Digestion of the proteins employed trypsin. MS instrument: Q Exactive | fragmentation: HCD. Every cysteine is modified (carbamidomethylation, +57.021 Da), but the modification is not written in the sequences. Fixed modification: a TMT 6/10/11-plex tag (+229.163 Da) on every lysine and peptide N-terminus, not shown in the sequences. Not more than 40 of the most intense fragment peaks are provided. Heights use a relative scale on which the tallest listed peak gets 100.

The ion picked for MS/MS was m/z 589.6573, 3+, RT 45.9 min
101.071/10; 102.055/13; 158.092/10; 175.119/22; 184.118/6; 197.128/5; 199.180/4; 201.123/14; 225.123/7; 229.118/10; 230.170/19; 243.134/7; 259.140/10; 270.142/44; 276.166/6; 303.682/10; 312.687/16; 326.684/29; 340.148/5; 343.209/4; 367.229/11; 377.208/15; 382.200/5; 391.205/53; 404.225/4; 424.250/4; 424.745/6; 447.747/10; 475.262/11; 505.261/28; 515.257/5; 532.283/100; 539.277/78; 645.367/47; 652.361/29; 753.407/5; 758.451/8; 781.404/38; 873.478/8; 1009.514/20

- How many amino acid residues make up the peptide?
  14 residues long.

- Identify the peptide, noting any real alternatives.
  HGDLELDILGAQTR - high

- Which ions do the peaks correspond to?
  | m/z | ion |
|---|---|
| 175.119 | y1 |
| 276.166 | y2 |
| 404.225 | y3 |
| 475.262 | y4 |
| 532.283 | y5 |
| 645.367 | y6 |
| 758.451 | y7 |
| 873.478 | y8 |
| 367.229 | b1 |
| 184.118 | b1++ |
| 424.250 | b2 |
| 539.277 | b3 |
| 270.142 | b3++ |
| 652.361 | b4 |
| 326.684 | b4++ |
| 781.404 | b5 |
| 391.205 | b5++ |
| 447.747 | b6++ |
| 1009.514 | b7 |
| 505.261 | b7++ |
| 158.092 | y1-NH3 |
| 259.140 | y2-NH3 |
| 515.257 | y5-NH3 |
| 382.200 | b5-H2O++ |
| 753.407 | a5 |
| 201.123 | internal DL-CO |
| 225.123 | internal LE-H2O |
| 229.118 | internal DL |
| 243.134 | internal LE |
| 101.071 | Q immonium |
| 102.055 | E immonium |
| 230.170 | tag ion |

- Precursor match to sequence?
  The error is -1.4 ppm, given a calculated m/z of 589.6581.